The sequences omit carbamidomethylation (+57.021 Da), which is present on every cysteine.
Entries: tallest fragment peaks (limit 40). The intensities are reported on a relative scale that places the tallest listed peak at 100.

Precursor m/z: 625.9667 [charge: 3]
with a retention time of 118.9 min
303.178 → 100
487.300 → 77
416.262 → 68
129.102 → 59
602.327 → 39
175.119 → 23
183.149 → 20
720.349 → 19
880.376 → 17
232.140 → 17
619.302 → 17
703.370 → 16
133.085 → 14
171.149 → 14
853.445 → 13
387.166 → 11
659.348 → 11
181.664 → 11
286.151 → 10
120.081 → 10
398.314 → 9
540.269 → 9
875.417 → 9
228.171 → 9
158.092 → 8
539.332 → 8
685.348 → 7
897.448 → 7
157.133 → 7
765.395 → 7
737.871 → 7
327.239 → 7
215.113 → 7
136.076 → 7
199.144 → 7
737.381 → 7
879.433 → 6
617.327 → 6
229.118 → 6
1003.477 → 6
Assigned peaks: 120.081 -> immonium F, 158.092 -> y1-NH3, 175.119 -> y1, 619.302 -> y5, 720.349 -> y6, 879.433 -> b8-H2O, 880.376 -> y7, 897.448 -> b8
Call: SDPLHVTFVCTGNICR (prob. 90%)
Formula: C79H126N24O25S2; Protein match: Low molecular weight protein-tyrosine phosphatase A (ptpA, P9WIA1); Location: 2-17; Species: Mycobacterium tuberculosis

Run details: The analysed material came from Mycobacterium tuberculosis H37Rv. Digestion was done with trypsin. Which instrument? Orbitrap Eclipse.